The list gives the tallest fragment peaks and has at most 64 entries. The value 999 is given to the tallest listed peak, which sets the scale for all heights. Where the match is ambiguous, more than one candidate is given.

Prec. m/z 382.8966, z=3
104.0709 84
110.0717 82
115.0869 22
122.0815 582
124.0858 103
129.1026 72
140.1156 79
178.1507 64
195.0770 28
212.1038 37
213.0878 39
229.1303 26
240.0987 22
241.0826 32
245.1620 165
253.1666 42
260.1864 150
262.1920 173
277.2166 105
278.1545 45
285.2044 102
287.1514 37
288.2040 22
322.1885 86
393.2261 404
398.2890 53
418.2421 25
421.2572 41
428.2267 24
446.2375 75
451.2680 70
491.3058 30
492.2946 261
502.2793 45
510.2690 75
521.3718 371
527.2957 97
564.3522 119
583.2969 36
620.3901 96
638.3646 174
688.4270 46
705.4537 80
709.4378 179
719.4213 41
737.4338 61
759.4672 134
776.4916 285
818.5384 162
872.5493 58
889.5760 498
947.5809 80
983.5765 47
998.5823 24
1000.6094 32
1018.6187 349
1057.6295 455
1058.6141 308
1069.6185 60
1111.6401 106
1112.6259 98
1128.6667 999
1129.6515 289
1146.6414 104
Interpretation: QEIRKVFRA
Confidence: 0.99
Formula: C51H87N17O13 | Calculated mass: 1145.6669 Da | Precursor error: +0.9 ppm | Share of listed intensity explained: 37% | Bonds covered: 8 of 8 | Protein's organism: Homo sapiens | Neutral mass: 1145.668 Da | Stretches of unproven order: none
Peak identities: 393.23 is y3, 492.29 is y4, 620.39 is y5, 776.49 is y6, 889.58 is y7, 1018.62 is y8, 527.30 is b4, 451.27 is b7 2+, 1057.63 is b8, 229.13 is y2-NH3, 759.47 is y6-NH3, 872.55 is y7-NH3, 1000.61 is y8-H2O, 240.10 is b2-H2O, 241.08 is b2-NH3, 510.27 is b4-NH3, 638.36 is b5-NH3, 737.43 is b6-NH3, 398.29 is internal IRK

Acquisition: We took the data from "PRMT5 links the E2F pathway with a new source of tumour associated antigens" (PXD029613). Species of origin: Homo sapiens. Recorded for this sample: strain: HCT116; material: colon cancer cells. Data were acquired on peptides that had not been treated with a protease. Acquired on Orbitrap Fusion Lumos.